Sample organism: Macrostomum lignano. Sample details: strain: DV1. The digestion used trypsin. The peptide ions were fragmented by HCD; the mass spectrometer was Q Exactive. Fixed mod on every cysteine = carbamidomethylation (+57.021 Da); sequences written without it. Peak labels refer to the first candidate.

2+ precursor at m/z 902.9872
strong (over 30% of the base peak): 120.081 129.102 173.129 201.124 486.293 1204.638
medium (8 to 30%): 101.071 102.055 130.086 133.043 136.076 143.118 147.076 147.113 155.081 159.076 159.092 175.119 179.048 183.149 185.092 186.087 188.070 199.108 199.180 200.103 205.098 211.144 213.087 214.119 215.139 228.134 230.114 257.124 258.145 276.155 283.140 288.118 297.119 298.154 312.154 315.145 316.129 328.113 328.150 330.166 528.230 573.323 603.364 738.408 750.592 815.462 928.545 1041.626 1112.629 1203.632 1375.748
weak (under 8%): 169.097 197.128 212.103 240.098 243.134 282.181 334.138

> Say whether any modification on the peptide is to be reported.
Negative.

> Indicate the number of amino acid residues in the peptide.
It has 16 residues.

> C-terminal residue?
K, lysine.

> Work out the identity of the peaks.
102.06: E immonium | 120.08: F immonium | 129.10: y1-H2O | 130.09: y1-NH3 | 147.11: y1 | 173.13: a2 | 183.15: internal PL-CO | 185.09: internal SP | 201.12: b2 | 211.14: internal PL | 215.14: internal LE-CO | 228.13: internal IN | 243.13: internal LE | 258.15: y2-H2O | 276.16: y2 | 312.15: b3-H2O | 330.17: b3 | 334.14: internal DFA | 486.29: y4 | 528.23: b5-H2O | 573.32: y5 | 738.41: y13 2+ | 815.46: y7 | 928.55: y8 | 1041.63: y9

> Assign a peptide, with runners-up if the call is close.
SLETDFALINKSPLEK
Est. probability: 99%
Competing matches: n/a

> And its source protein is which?
Glycine cleavage system H protein (A0A1I8H0W8), residues 124 to 139.

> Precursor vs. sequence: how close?
Expected m/z 902.9882; deviation -1.1 ppm.

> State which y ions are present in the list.
y1, y2, y4, y5, y7, y8, y9 and y13.

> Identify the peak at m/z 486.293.
The ion at m/z 486.293 is y4, corresponding to the last 4 residues (PLEK), charge 1+.